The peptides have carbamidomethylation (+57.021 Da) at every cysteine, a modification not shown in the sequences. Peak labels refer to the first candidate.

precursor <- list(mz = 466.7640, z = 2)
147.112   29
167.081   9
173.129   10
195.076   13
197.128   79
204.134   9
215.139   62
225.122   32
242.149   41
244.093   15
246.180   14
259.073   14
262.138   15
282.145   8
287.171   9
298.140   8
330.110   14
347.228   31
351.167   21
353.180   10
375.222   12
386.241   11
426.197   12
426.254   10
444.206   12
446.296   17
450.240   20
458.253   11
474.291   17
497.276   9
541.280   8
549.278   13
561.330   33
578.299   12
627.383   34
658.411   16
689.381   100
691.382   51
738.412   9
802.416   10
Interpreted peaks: 147.112 [y1], 204.134 [y2], 225.122 [b2-17], 242.149 [b2], 287.171 [y3-64], 351.167 [y3], 386.241 [y4-64], 450.240 [y4], 458.253 [precursor-17(2+)], 578.299 [y5], 627.383 [y6-64], 691.382 [y6], 802.416 [y7-17]
Top candidate: LQLQVM(ox)GK 99%
Modifications: oxidation on M6; Chemical formula: C40H73N11O12S; Calculated mass: 931.5161 Da; Share of listed intensity explained: 34%; Protein match: PLD phosphodiesterase domain-containing protein (B9G79_01555, A0A1Z3N4E1); Position in protein: 650-657; Organism: Bdellovibrio bacteriovorus; Order taken from the database: L1-Q2

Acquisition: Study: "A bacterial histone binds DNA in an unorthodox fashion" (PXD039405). Whole cell extracts or sucrose-gradient fractions digested with LysC/trypsin (iST PreOmics kit); nano-LC C18 with DMSO/formic acid gradients; data-dependent positive mode on Q Exactive (HCD) or LTQ Orbitrap Velos (CID); MaxQuant label-free quantification. The sample: organism: Bdellovibrio bacteriovorus; material: cells; extract: whole cell extract; method: Q Exactive, HCD, 120 min gradient. Protease for the digest: trypsin. Fragmentation | HCD.